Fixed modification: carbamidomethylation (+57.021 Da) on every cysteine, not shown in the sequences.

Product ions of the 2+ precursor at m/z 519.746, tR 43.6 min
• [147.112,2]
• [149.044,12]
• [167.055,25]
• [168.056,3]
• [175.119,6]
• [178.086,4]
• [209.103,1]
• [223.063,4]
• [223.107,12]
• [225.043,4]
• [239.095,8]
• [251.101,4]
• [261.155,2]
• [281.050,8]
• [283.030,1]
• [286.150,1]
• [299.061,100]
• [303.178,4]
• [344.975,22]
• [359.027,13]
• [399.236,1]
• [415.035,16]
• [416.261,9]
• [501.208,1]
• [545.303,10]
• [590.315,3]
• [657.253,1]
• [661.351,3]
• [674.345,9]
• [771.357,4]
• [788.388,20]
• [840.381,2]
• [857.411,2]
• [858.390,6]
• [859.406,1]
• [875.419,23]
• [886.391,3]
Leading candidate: YSNEELQR 99%
Modifications: none; Elemental formula: C43H67N13O17; Monoisotopic mass: 1037.4778 Da; Matched intensity: 31%; Species: Bdellovibrio bacteriovorus; Precursor neutral mass: 1037.477 Da; Stretches of unproven order: none
Assignments: y1 = 175.119; y2 = 303.178; y3 = 416.261; y4 = 545.303; y5 = 674.345; y6 = 788.388; y7 = 875.419; b2 = 251.101; y2-NH3 = 286.150; y3-NH3 = 399.236; y6-NH3 = 771.357; y7-H2O = 857.411; y7-NH3 = 858.390; a2 = 223.107

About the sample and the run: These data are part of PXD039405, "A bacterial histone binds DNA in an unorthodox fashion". Sample conditions: organism: Bdellovibrio bacteriovorus; material: cells; extract: whole cell extract; method: Q Exactive, HCD, 120 min gradient. The peptides result from digestion with trypsin. Note that fragmentation was by HCD.